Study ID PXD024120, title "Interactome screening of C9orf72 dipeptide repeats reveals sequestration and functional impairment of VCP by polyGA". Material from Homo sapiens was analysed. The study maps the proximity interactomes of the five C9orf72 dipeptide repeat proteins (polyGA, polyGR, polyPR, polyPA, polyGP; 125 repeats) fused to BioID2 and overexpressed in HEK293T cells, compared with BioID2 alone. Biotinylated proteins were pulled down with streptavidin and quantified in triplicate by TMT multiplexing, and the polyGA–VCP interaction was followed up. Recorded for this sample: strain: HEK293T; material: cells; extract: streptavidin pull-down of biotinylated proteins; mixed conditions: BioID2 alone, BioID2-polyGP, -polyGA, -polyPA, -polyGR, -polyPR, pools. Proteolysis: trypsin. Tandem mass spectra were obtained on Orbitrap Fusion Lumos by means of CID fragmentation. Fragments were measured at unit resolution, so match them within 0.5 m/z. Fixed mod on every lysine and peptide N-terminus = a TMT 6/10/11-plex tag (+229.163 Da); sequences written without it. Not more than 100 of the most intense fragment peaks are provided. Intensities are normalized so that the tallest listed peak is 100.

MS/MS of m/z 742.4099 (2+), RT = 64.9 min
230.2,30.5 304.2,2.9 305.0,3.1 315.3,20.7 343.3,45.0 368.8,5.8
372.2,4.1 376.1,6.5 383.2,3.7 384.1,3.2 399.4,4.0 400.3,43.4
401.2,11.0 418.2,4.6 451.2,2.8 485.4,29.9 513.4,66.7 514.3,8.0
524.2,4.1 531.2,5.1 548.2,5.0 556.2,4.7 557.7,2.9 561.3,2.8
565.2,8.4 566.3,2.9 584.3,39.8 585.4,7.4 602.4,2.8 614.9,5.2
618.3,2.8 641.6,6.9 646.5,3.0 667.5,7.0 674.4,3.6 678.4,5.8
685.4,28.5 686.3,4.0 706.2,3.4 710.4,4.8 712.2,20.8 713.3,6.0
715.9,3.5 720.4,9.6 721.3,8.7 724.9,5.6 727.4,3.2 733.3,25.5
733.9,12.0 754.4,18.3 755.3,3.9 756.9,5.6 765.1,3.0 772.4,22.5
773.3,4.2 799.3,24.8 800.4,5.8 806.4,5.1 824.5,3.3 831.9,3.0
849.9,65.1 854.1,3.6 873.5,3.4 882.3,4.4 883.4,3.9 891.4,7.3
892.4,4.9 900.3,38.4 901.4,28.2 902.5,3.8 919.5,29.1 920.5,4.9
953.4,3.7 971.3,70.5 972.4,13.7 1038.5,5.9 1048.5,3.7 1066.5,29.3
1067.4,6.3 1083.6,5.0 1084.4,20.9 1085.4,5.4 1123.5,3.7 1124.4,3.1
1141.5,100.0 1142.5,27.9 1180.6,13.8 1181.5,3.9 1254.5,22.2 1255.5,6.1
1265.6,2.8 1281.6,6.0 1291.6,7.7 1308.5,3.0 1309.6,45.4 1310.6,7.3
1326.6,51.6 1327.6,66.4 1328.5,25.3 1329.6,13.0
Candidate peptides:
- LGLATSFFNER (confidence 99%)
Mods: only the fixed ones | Monoisotopic mass: 1482.8034 Da | Explained intensity: 65% | From protein: ATP-dependent RNA helicase DDX3X (DDX3X, O00571) | Protein's organism: Homo sapiens
Fragment ions:
mz,ion
304.2,y2
418.2,y3
565.2,y4
712.2,y5
799.3,y6
900.3,y7
971.3,y8
1084.4,y9
1141.5,y10
343.3,b1
513.4,b3
584.3,b4
685.4,b5
772.4,b6
919.5,b7
1066.5,b8
1180.6,b9
1309.6,b10
548.2,y4-NH3
882.3,y7-H2O
953.4,y8-H2O
1123.5,y10-H2O
754.4,b6-H2O
1048.5,b8-H2O
1291.6,b10-H2O
315.3,a1
372.2,a2
485.4,a3
556.2,a4
1038.5,a8
1281.6,a10
400.3,b2 or y6 2+
733.3,p-H2O 2+
514.3,b3 iso1
585.4,b4 iso1
686.3,b5 iso1
713.3,y5 iso1
755.3,b6-H2O iso1
773.3,b6 iso1
800.4,y6 iso1
901.4,y7 iso1
920.5,b7 iso1
972.4,y8 iso1
1085.4,y9 iso1
1142.5,y10 iso1
1181.5,b9 iso1
1310.6,b10 iso1